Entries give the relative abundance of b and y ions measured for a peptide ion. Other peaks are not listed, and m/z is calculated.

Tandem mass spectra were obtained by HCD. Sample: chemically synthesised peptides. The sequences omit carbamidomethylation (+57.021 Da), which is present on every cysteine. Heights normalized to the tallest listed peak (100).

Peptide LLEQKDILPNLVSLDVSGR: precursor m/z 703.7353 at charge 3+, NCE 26
    MZ:227.175 intensity:10 id:b2+
    MZ:232.140 intensity:1 id:y2+
    MZ:319.172 intensity:5 id:y3+
    MZ:356.218 intensity:3 id:b3+
    MZ:416.730 intensity:3 id:y8++
    MZ:418.241 intensity:10 id:y4+
    MZ:484.277 intensity:2 id:b4+
    MZ:525.813 intensity:3 id:b9++
    MZ:533.268 intensity:24 id:y5+
    MZ:578.820 intensity:45 id:y11++
    MZ:582.835 intensity:25 id:b10++
    MZ:635.362 intensity:5 id:y12++
    MZ:639.377 intensity:28 id:b11++
    MZ:646.352 intensity:18 id:y6+
    MZ:688.911 intensity:4 id:b12++
    MZ:727.398 intensity:7 id:b6+
    MZ:732.427 intensity:3 id:b13++
    MZ:733.384 intensity:100 id:y7+
    MZ:813.465 intensity:1 id:y15++
    MZ:832.452 intensity:41 id:y8+
    MZ:840.483 intensity:16 id:b7+
    MZ:942.015 intensity:12 id:y17++
    MZ:945.536 intensity:8 id:y9+
    MZ:953.567 intensity:51 id:b8+
    MZ:1059.579 intensity:6 id:y10+
    MZ:1156.632 intensity:10 id:y11+
    MZ:1164.662 intensity:10 id:b10+
    MZ:1277.746 intensity:5 id:b11+

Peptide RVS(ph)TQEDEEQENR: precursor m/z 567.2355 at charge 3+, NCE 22
    MZ:175.119 intensity:9 id:y1+
    MZ:256.177 intensity:37 id:b2+
    MZ:273.635 intensity:18 id:y4++
    MZ:289.162 intensity:30 id:y2+
    MZ:338.156 intensity:9 id:y5++
    MZ:391.166 intensity:28 id:b6++
    MZ:418.204 intensity:63 id:y3+
    MZ:448.679 intensity:17 id:b7++
    MZ:460.191 intensity:14 id:y7++
    MZ:513.200 intensity:19 id:b8++
    MZ:524.713 intensity:8 id:y8++
    MZ:546.263 intensity:100 id:y4+
    MZ:577.722 intensity:10 id:b9++
    MZ:652.281 intensity:56 id:b5+
    MZ:675.306 intensity:79 id:y5+
    MZ:781.324 intensity:51 id:b6+
    MZ:804.348 intensity:39 id:y6+
    MZ:896.351 intensity:44 id:b7+
    MZ:919.375 intensity:37 id:y7+
    MZ:1025.394 intensity:34 id:b8+
    MZ:1048.418 intensity:12 id:y8+
    MZ:1154.436 intensity:11 id:b9+

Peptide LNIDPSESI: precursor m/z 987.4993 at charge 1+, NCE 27
    MZ:219.134 intensity:2 id:y2+
    MZ:228.134 intensity:16 id:b2+
    MZ:341.218 intensity:3 id:b3+
    MZ:348.177 intensity:3 id:y3+
    MZ:435.209 intensity:2 id:y4+
    MZ:456.245 intensity:15 id:b4+
    MZ:532.261 intensity:100 id:y5+
    MZ:553.298 intensity:3 id:b5+
    MZ:640.330 intensity:4 id:b6+
    MZ:647.288 intensity:15 id:y6+
    MZ:760.372 intensity:3 id:y7+
    MZ:769.373 intensity:17 id:b7+
    MZ:856.405 intensity:10 id:b8+
    MZ:874.415 intensity:1 id:y8+

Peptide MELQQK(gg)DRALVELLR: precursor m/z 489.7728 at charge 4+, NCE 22
    MZ:175.119 intensity:15 id:y1+
    MZ:201.147 intensity:5 id:y3++
    MZ:261.090 intensity:34 id:b2+
    MZ:265.668 intensity:4 id:y4++
    MZ:288.203 intensity:29 id:y2+
    MZ:315.203 intensity:13 id:y5++
    MZ:374.174 intensity:9 id:b3+
    MZ:401.287 intensity:59 id:y3+
    MZ:436.718 intensity:5 id:b6++
    MZ:442.933 intensity:7 id:y10+++
    MZ:443.231 intensity:16 id:b10+++
    MZ:476.254 intensity:21 id:b11+++
    MZ:485.619 intensity:10 id:y11+++
    MZ:502.233 intensity:9 id:b4+
    MZ:519.268 intensity:20 id:b12+++
    MZ:528.306 intensity:12 id:y12+++
    MZ:530.330 intensity:100 id:y4+
    MZ:542.827 intensity:35 id:y9++
    MZ:566.000 intensity:89 id:y13+++
    MZ:607.801 intensity:11 id:b9++
    MZ:609.015 intensity:68 id:y14+++
    MZ:629.398 intensity:23 id:y5+
    MZ:630.292 intensity:5 id:b5+
    MZ:663.896 intensity:20 id:y10++
    MZ:664.343 intensity:61 id:b10++
    MZ:713.877 intensity:32 id:b11++
    MZ:727.926 intensity:22 id:y11++
    MZ:742.482 intensity:2 id:y6+
    MZ:778.398 intensity:25 id:b12++
    MZ:791.955 intensity:7 id:y12++
    MZ:834.941 intensity:3 id:b13++

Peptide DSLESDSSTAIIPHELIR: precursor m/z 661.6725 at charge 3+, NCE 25
    MZ:175.119 intensity:3 id:y1+
    MZ:203.066 intensity:13 id:b2+
    MZ:316.150 intensity:15 id:b3+
    MZ:334.198 intensity:3 id:y5++
    MZ:382.724 intensity:8 id:y6++
    MZ:439.266 intensity:8 id:y7++
    MZ:445.193 intensity:15 id:b4+
    MZ:495.808 intensity:3 id:y8++
    MZ:531.327 intensity:5 id:y9++
    MZ:532.225 intensity:3 id:b5+
    MZ:581.851 intensity:6 id:y10++
    MZ:625.367 intensity:10 id:y11++
    MZ:647.252 intensity:1 id:b6+
    MZ:667.389 intensity:2 id:y5+
    MZ:668.883 intensity:18 id:y12++
    MZ:726.396 intensity:25 id:y13++
    MZ:764.441 intensity:78 id:y6+
    MZ:769.912 intensity:100 id:y14++
    MZ:834.434 intensity:72 id:y15++
    MZ:877.525 intensity:25 id:y7+
    MZ:890.976 intensity:13 id:y16++
    MZ:990.609 intensity:13 id:y8+
    MZ:1061.647 intensity:6 id:y9+
    MZ:1106.485 intensity:2 id:b11+
    MZ:1162.694 intensity:3 id:y10+

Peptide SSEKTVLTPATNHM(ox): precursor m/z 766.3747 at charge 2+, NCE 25
    MZ:432.209 intensity:29 id:b4+
    MZ:533.257 intensity:29 id:b5+
    MZ:632.325 intensity:29 id:b6+
    MZ:683.852 intensity:14 id:b13++
    MZ:686.293 intensity:100 id:y6+
    MZ:745.409 intensity:43 id:b7+
    MZ:787.340 intensity:71 id:y7+
    MZ:846.457 intensity:43 id:b8+
    MZ:900.424 intensity:57 id:y8+
    MZ:999.493 intensity:29 id:y9+
    MZ:1100.541 intensity:43 id:y10+

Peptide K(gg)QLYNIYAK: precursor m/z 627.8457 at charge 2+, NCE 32
    MZ:147.113 intensity:33 id:y1+
    MZ:218.150 intensity:44 id:y2+
    MZ:371.204 intensity:18 id:b2+
    MZ:381.213 intensity:55 id:y3+
    MZ:437.743 intensity:2 id:b6++
    MZ:484.288 intensity:18 id:b3+
    MZ:494.297 intensity:14 id:y4+
    MZ:608.340 intensity:24 id:y5+
    MZ:647.351 intensity:9 id:b4+
    MZ:761.394 intensity:18 id:b5+
    MZ:771.404 intensity:53 id:y6+
    MZ:874.478 intensity:27 id:b6+
    MZ:884.488 intensity:100 id:y7+
    MZ:1012.546 intensity:33 id:y8+
    MZ:1037.542 intensity:7 id:b7+
    MZ:1108.579 intensity:4 id:b8+

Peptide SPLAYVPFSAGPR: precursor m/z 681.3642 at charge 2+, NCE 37
    MZ:175.119 intensity:2 id:y1+
    MZ:185.092 intensity:26 id:b2+
    MZ:272.172 intensity:2 id:y2+
    MZ:298.176 intensity:32 id:b3+
    MZ:329.193 intensity:4 id:y3+
    MZ:366.195 intensity:2 id:y7++
    MZ:369.213 intensity:27 id:b4+
    MZ:400.230 intensity:3 id:y4+
    MZ:487.262 intensity:7 id:y5+
    MZ:532.277 intensity:8 id:b5+
    MZ:631.345 intensity:1 id:b6+
    MZ:634.331 intensity:4 id:y6+
    MZ:731.383 intensity:100 id:y7+
    MZ:830.452 intensity:31 id:y8+
    MZ:993.515 intensity:43 id:y9+
    MZ:1064.552 intensity:34 id:y10+
    MZ:1177.636 intensity:13 id:y11+

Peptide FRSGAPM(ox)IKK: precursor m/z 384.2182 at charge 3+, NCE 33
    MZ:147.113 intensity:64 id:y1+
    MZ:194.650 intensity:10 id:y3++
    MZ:260.137 intensity:3 id:b5++
    MZ:275.208 intensity:39 id:y2+
    MZ:304.177 intensity:6 id:b2+
    MZ:308.664 intensity:10 id:b6++
    MZ:316.694 intensity:14 id:y5++
    MZ:388.292 intensity:23 id:y3+
    MZ:391.209 intensity:13 id:b3+
    MZ:448.230 intensity:52 id:b4+
    MZ:519.267 intensity:100 id:b5+
    MZ:535.327 intensity:14 id:y4+
    MZ:632.380 intensity:13 id:y5+
    MZ:876.440 intensity:19 id:b8+

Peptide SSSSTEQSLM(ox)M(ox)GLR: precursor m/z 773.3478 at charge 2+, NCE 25
    MZ:175.071 intensity:9 id:b2+
    MZ:175.119 intensity:25 id:y1+
    MZ:262.103 intensity:4 id:b3+
    MZ:288.203 intensity:6 id:y2+
    MZ:345.224 intensity:22 id:y3+
    MZ:349.135 intensity:6 id:b4+
    MZ:450.183 intensity:5 id:b5+
    MZ:484.239 intensity:6 id:y8++
    MZ:492.260 intensity:26 id:y4+
    MZ:548.760 intensity:4 id:y9++
    MZ:579.226 intensity:13 id:b6+
    MZ:599.284 intensity:10 id:y10++
    MZ:639.295 intensity:52 id:y5+
    MZ:642.800 intensity:17 id:y11++
    MZ:686.316 intensity:31 id:y12++
    MZ:707.284 intensity:18 id:b7+
    MZ:729.832 intensity:5 id:y13++
    MZ:752.379 intensity:39 id:y6+
    MZ:794.316 intensity:8 id:b8+
    MZ:839.411 intensity:100 id:y7+
    MZ:907.400 intensity:6 id:b9+
    MZ:967.470 intensity:75 id:y8+
    MZ:1054.436 intensity:4 id:b10+
    MZ:1096.513 intensity:45 id:y9+
    MZ:1197.560 intensity:24 id:y10+
    MZ:1201.471 intensity:3 id:b11+
    MZ:1284.592 intensity:8 id:y11+
    MZ:1371.624 intensity:7 id:y12+

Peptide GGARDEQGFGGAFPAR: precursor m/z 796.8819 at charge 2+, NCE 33
    MZ:115.050 intensity:1 id:b2+
    MZ:175.119 intensity:100 id:y1+
    MZ:186.087 intensity:8 id:b3+
    MZ:246.156 intensity:9 id:y2+
    MZ:342.188 intensity:24 id:b4+
    MZ:343.209 intensity:63 id:y3+
    MZ:457.215 intensity:42 id:b5+
    MZ:459.707 intensity:3 id:b9++
    MZ:488.218 intensity:3 id:b10++
    MZ:490.277 intensity:17 id:y4+
    MZ:516.728 intensity:7 id:b11++
    MZ:552.247 intensity:5 id:b12++
    MZ:561.314 intensity:7 id:y5+
    MZ:586.258 intensity:36 id:b6+
    MZ:618.336 intensity:12 id:y6+
    MZ:626.291 intensity:2 id:y12++
    MZ:675.357 intensity:40 id:y7+
    MZ:704.342 intensity:4 id:y13++
    MZ:714.317 intensity:9 id:b7+
    MZ:739.860 intensity:5 id:y14++
    MZ:768.371 intensity:4 id:y15++
    MZ:771.338 intensity:8 id:b8+
    MZ:822.426 intensity:17 id:y8+
    MZ:879.447 intensity:46 id:y9+
    MZ:918.406 intensity:8 id:b9+
    MZ:975.428 intensity:6 id:b10+
    MZ:1007.506 intensity:34 id:y10+
    MZ:1032.449 intensity:8 id:b11+
    MZ:1103.486 intensity:27 id:b12+
    MZ:1136.548 intensity:32 id:y11+
    MZ:1250.555 intensity:40 id:b13+
    MZ:1251.575 intensity:52 id:y12+
    MZ:1418.645 intensity:14 id:b15+

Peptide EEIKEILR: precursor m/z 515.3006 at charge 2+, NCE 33
    MZ:175.119 intensity:20 id:y1+
    MZ:259.092 intensity:44 id:b2+
    MZ:288.203 intensity:14 id:y2+
    MZ:329.716 intensity:25 id:y5++
    MZ:372.177 intensity:3 id:b3+
    MZ:386.258 intensity:30 id:y6++
    MZ:401.287 intensity:33 id:y3+
    MZ:450.779 intensity:6 id:y7++
    MZ:530.330 intensity:97 id:y4+
    MZ:629.314 intensity:5 id:b5+
    MZ:658.425 intensity:100 id:y5+
    MZ:771.509 intensity:53 id:y6+
    MZ:855.482 intensity:2 id:b7+
    MZ:900.551 intensity:4 id:y7+